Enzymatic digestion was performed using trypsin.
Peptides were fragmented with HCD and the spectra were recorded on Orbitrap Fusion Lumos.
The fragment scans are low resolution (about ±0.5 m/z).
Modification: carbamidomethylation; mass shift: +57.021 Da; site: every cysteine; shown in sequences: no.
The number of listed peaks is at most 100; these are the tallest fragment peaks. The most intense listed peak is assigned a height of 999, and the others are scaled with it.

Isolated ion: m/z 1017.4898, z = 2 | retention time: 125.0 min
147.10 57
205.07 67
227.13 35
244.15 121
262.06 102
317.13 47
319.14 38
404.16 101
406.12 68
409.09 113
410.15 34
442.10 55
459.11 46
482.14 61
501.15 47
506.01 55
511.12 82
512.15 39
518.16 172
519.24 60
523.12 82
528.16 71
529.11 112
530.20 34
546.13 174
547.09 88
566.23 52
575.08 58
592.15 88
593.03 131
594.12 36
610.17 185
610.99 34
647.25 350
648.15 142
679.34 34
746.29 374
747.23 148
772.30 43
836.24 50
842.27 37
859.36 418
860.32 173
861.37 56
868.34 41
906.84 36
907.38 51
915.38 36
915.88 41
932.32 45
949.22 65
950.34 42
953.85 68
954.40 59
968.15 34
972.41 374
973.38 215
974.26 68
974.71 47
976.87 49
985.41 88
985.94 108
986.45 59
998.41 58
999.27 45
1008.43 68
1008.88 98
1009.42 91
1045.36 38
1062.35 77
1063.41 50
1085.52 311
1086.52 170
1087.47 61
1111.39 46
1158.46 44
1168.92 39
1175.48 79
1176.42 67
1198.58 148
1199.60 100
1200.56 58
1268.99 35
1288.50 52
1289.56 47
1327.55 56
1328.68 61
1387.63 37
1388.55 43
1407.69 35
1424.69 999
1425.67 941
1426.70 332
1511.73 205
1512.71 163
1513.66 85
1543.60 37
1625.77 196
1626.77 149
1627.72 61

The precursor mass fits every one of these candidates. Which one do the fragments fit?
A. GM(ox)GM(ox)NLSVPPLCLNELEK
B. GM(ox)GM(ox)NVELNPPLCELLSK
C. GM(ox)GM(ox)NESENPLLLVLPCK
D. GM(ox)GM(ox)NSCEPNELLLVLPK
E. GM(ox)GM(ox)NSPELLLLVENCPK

E

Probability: 0.99
Ions assigned: 1424.69 y12, 1425.67 y12 M+1, 859.36 y7, 746.29 y6, 972.41 y8, 647.25 y5, 1085.52 y9, 973.38 y8 M+1, 1511.73 y13, 1625.77 y14, 610.17 b6, 860.32 y7 M+1, 518.16 y4, 1086.52 y9 M+1, 1512.71 y13 M+1, 1626.77 y14 M+1, 747.23 y6 M+1, 1198.58 y10, 648.15 y5 M+1, 593.03 b6-17, 244.15 y2, 409.09 b4, 262.06 b3, 404.16 y3, 1199.60 y10 M+1, 1009.42 precursor-17^2, 592.15 b6-18, 523.12 b5, 1175.48 b11, 1062.35 b10, 1008.43 precursor-18^2, 1176.42 b11 M+1, 205.07 b2, 949.22 b9, 519.24 y4 M+1, 954.40 y8-18, 147.10 y1, 506.01 b5-17, 1288.50 b12, 1063.41 b10 M+1, 836.24 b8, 1289.56 b12 M+1, 501.15 y4-17, 932.32 b9-17, 1158.46 b11-17, 950.34 b9 M+1, 1045.36 b10-17, 842.27 y7-17, 1387.63 b13, 915.38 y16^2, 594.12 b6-17 M+1, 1407.69 y12-17, 227.13 y2-17, 610.99 b6 M+1, 410.15 b4 M+1